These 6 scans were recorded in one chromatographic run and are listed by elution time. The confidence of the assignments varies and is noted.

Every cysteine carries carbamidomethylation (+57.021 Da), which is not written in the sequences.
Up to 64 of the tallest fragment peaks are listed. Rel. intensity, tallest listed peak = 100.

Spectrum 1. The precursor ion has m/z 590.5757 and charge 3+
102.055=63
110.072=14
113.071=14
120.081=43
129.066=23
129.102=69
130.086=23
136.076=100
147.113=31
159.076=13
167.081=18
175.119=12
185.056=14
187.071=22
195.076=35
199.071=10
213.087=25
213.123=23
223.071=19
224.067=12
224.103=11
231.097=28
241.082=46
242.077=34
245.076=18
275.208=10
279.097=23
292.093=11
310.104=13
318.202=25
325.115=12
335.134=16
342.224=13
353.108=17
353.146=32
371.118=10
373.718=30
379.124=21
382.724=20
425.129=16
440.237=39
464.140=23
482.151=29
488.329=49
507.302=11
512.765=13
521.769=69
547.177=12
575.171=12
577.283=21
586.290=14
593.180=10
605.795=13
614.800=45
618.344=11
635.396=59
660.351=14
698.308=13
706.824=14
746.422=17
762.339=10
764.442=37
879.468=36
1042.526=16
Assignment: EES(+79.97)DGEYDEFGRKK isolated at M+1, probability 0.99
Modifications: phosphorylation on S3 | Backbone bonds with an ion: 9 of 13 | From protein: Zinc finger Ran-binding domain-containing protein 2 (ZRANB2, O95218) | Precursor neutral mass: 1768.705 Da (M+1 peak)
Matched peaks: 102.06 = a1, 120.08 = Imm-F, 129.10 = y1-H2O, 130.09 = y1-NH3, 136.08 = Imm-Y, 147.11 = y1, 159.08 = int. GE-CO, 187.07 = int. GE, 231.10 = a2, 241.08 = b2-H2O, 245.08 = int. DE, 275.21 = y2, 279.10 = int. YD, 318.20 = y5²⁺, 342.22 = int. GRK, 373.72 = y6-H2O²⁺, 382.72 = y6²⁺, 440.24 = y7²⁺, 488.33 = y4, 512.77 = y8-H2O²⁺, 521.77 = y8²⁺, 577.28 = y9-H2O²⁺, 586.29 = y9²⁺, 605.80 = y10-H2O²⁺, 614.80 = y10²⁺, 635.40 = y5, 706.82 = y12-H3PO4²⁺, 764.44 = y6, 879.47 = y7, 1042.53 = y8

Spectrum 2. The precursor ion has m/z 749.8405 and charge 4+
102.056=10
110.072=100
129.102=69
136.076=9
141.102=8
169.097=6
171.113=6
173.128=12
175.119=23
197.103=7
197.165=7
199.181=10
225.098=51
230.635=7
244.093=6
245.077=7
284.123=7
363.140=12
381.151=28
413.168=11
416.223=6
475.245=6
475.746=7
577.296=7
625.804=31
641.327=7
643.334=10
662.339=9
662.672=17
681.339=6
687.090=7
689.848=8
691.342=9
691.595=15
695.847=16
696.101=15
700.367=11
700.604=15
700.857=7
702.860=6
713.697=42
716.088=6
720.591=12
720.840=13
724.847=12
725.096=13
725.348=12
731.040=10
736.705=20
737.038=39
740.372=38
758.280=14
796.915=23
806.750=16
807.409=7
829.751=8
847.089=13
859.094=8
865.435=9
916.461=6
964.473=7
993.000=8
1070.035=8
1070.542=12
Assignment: HSSS(+79.97)PLS(+79.97)PGGPTHLTKPTTTSSSERER isolated at M+2, probability 0.80 / HSS(+79.97)SPLS(+79.97)PGGPTHLTKPTTTSSSERER isolated at M+2, probability 0.15
From protein: Nuclear receptor corepressor 2 (NCOR2, Q9Y618) | Precursor neutral mass: 2995.333 Da (M+2 peak)
Matched peaks (first sequence): 102.06 = Imm-E, 110.07 = Imm-H, 175.12 = y1, 197.10 = y4³⁺, 225.10 = b2, 230.64 = y3²⁺, 381.15 = b4-H3PO4, 577.30 = y15³⁺, 625.80 = y11²⁺, 643.33 = y17³⁺, 662.34 = y18³⁺, 662.67 = y18³⁺ 13C, 681.34 = y19³⁺, 689.85 = y12²⁺, 713.70 = y20³⁺, 724.85 = p-H3PO4⁴⁺, 725.10 = p-H3PO4⁴⁺ 13C, 725.35 = p-H3PO4⁴⁺ 13C2, 740.37 = y13²⁺, 758.28 = b7-H3PO4, 796.92 = y14²⁺, 865.44 = y15²⁺, 993.00 = y18²⁺, 1070.04 = y20²⁺, 1070.54 = y20²⁺ 13C

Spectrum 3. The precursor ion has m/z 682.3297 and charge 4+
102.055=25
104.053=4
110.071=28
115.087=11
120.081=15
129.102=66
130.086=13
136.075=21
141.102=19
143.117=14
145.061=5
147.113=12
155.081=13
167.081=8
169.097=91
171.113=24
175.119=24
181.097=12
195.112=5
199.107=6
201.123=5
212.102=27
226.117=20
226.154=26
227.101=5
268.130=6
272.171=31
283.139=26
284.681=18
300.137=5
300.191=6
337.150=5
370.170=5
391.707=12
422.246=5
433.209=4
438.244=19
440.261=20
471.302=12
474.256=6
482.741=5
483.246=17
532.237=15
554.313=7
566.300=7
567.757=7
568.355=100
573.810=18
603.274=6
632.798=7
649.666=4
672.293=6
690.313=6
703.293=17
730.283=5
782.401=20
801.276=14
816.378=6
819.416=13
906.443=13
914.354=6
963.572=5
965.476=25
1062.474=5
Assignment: AS(+79.97)PGHSPHYFAASSPTSPNALPPARK isolated at M+1, probability 0.55 / ASPGHS(+79.97)PHYFAASSPTSPNALPPARK isolated at M+1, probability 0.35
From protein: Nuclear pore membrane glycoprotein 210 (NUP210, Q8TEM1) | Precursor neutral mass: 2725.290 Da (M+1 peak)
Matched peaks (first sequence): 110.07 = Imm-H, 120.08 = Imm-F, 129.10 = y1-H2O, 130.09 = y1-NH3, 136.08 = Imm-Y, 147.11 = y1, 283.14 = int. PNA, 284.68 = y5²⁺, 370.17 = int. SPNA, 471.30 = y4, 532.24 = b10-H3PO4²⁺, 567.76 = b11-H3PO4²⁺, 568.36 = y5, 603.27 = b12-H3PO4²⁺, 690.31 = b14-H3PO4²⁺, 963.57 = y9

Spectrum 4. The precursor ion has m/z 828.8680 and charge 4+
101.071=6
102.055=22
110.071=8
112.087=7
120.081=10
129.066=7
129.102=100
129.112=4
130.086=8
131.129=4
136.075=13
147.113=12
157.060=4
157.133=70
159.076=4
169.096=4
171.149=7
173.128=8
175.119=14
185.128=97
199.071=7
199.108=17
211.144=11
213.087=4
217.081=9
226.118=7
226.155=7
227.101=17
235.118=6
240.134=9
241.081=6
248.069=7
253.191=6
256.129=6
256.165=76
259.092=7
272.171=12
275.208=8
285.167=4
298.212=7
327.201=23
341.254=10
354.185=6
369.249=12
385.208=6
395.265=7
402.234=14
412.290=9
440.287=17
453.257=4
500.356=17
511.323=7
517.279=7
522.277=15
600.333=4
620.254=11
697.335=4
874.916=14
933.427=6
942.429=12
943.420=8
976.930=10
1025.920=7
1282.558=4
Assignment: LAALALAS(+79.97)SENSSST(+79.97)PEECEEMSEKPKKK isolated at M+1, probability 0.10 / LAALALASSENS(+79.97)SST(+79.97)PEECEEMSEKPKKK isolated at M+1, probability 0.10 / LAALALASS(+79.97)ENSSST(+79.97)PEECEEMSEKPKKK isolated at M+1, probability 0.10 / LAALALASSENSS(+79.97)ST(+79.97)PEECEEMSEKPKKK isolated at M+1, probability 0.10 / something unlisted, probability 0.60
Precursor neutral mass: 3311.443 Da (M+1 peak)
Matched peaks (first sequence): 102.06 = Imm-E, 129.10 = y1-H2O, 130.09 = y1-NH3, 147.11 = y1, 157.13 = a2, 185.13 = b2, 256.17 = b3, 275.21 = y2, 298.21 = int. LAL, 327.20 = int. AALA, 341.25 = a4, 369.25 = b4, 412.29 = a5, 440.29 = b5, 500.36 = y4, 874.92 = y14²⁺

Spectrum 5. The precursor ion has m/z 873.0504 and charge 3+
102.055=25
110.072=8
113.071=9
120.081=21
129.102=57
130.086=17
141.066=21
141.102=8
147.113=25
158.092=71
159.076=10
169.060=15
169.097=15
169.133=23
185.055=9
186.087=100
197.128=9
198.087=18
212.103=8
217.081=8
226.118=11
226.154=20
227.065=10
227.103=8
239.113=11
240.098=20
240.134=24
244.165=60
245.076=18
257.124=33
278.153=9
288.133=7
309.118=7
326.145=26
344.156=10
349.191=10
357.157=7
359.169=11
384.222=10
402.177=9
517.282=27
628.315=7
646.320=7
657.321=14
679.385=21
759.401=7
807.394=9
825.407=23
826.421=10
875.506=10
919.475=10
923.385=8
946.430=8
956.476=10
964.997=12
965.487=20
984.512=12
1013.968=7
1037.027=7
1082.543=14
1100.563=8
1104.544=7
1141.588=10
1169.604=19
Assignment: NAASFPLRSPQPVCS(+79.97)PAGSEGT(+79.97)PK isolated at M+2, probability 0.65 / NAASFPLRSPQPVCS(+79.97)PAGS(+79.97)EGTPK isolated at M+2, probability 0.20
From protein: Nipped-B-like protein (NIPBL, Q6KC79) | Precursor neutral mass: 2616.129 Da (M+2 peak)
Matched peaks (first sequence): 102.06 = Imm-E, 120.08 = Imm-F, 129.10 = y1-H2O, 130.09 = y1-NH3, 141.07 = int. AS-H2O, 141.10 = int. PA-CO, 147.11 = y1, 158.09 = a2, 159.08 = int. AS, 169.06 = b2-NH3, 169.10 = int. PA, 169.13 = int. PV-CO, 186.09 = b2, 197.13 = int. PV, 217.08 = int. SE, 226.12 = int. PQ, 226.15 = y2-H2O, 239.11 = b3-H2O, 240.10 = b3-NH3, 244.17 = y2, 257.12 = b3, 326.15 = b4-H2O, 344.16 = b4, 357.16 = int. PVC, 384.22 = y4-H3PO4, 657.32 = y7-H3PO4, 679.39 = int. PLRSPQ, 825.41 = y9-H3PO4, 923.39 = y9, 1013.97 = y19-H3PO4²⁺, 1169.60 = b11

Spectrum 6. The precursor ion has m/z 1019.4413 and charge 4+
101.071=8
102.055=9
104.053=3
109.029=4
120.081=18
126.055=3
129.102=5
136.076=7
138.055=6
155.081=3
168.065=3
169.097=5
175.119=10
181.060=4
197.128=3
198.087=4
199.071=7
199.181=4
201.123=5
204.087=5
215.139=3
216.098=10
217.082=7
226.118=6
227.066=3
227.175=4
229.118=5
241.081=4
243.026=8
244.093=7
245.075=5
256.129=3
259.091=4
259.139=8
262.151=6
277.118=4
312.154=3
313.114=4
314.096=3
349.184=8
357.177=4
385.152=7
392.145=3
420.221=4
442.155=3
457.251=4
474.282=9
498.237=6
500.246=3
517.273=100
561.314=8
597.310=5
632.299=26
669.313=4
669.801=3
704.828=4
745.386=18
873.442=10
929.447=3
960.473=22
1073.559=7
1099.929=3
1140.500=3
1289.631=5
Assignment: GFLRSPS(+79.97)SDLDT(+79.97)DAEGDDFELLDQSELSQLDPASSR isolated at M+2, probability 0.35 / GFLRSPSS(+79.97)DLDT(+79.97)DAEGDDFELLDQSELSQLDPASSR isolated at M+2, probability 0.30 / GFLRS(+79.97)PSSDLDT(+79.97)DAEGDDFELLDQSELSQLDPASSR isolated at M+2, probability 0.10 / something unlisted, probability 0.25
Precursor neutral mass: 4073.736 Da (M+2 peak)
Matched peaks (first sequence): 101.07 = Imm-Q, 102.06 = Imm-E, 120.08 = Imm-F, 169.10 = int. PA, 175.12 = y1, 198.09 = int. QS-H2O, 199.07 = int. SE-H2O, 199.18 = int. LL-CO, 201.12 = int. LS, 216.10 = int. QS, 217.08 = int. SE, 227.18 = int. LL, 229.12 = int. DL, 244.09 = int. DQ, 256.13 = int. PAS, 259.14 = y5²⁺, 262.15 = y2, 277.12 = int. FE, 349.18 = y3, 357.18 = int. LDQ, 392.15 = int. DFE, 420.22 = y4, 457.25 = b4-NH3, 474.28 = b4, 500.25 = y5-NH3, 517.27 = y5, 561.31 = b5, 632.30 = y6, 745.39 = y7, 873.44 = y8, 929.45 = b9-H3PO4, 960.47 = y9, 1073.56 = y10, 1140.50 = b10, 1289.63 = y12

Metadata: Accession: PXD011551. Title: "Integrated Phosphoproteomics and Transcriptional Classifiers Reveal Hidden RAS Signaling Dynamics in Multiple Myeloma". The sample material stems from Homo sapiens. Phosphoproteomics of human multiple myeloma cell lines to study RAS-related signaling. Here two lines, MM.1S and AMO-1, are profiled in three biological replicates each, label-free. Experimental condition: health: multiple myeloma; strain: AMO-1; extract: phosphopeptide enrichment (Fe3+-IMAC). Proteins were proteolysed with trypsin. Measured on Q Exactive Plus (HCD).